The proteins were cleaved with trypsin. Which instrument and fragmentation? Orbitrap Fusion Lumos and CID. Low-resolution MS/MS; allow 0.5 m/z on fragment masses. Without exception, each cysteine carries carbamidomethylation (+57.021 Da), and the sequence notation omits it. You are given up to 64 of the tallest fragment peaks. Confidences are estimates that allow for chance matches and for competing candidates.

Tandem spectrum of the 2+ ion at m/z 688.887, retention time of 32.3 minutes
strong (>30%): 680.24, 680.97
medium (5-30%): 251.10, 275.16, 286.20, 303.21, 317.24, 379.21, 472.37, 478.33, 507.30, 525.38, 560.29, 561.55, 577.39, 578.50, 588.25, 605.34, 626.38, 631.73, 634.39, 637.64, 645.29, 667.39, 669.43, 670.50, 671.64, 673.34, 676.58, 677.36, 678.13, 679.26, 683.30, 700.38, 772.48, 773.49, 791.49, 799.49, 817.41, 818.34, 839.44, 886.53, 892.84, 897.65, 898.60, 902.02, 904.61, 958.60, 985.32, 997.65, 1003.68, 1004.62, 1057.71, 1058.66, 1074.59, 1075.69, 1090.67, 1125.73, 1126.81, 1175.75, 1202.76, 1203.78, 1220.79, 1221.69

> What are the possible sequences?
RYVGEVLSVAQR, probability 99%

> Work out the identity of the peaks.
- 680.24: parent-H2O 2+
- 772.48: y7
- 1203.78: y11-NH3
- 904.61: b8
- 605.34: b5
- 1220.79: y11
- 1202.76: b11
- 1003.68: b9
- 303.21: y2 or b2-NH3
- 1074.59: b10
- 958.60: y9
- 560.29: y5
- 1221.69: y11 M+1
- 1057.71: y10
- 588.25: b5-NH3
- 773.49: y7 M+1
- 799.49: b7-H2O
- 886.53: b8-H2O
- 817.41: b7
- 286.20: y2-NH3
- 673.34: y6
- 577.39: a5
- 1004.62: b9 M+1
- 1075.69: b10 M+1

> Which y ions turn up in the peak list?
y5, y6, y7, y9, y10 and y11.

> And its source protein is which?
Uncharacterized protein (L860_03635, A0A9X5LU56), residues 206 to 217; number of other genes with the same peptide: 2.

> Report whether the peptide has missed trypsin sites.
1 altogether: after R1.

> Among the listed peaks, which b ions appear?
b5, b7, b8, b9, b10 and b11.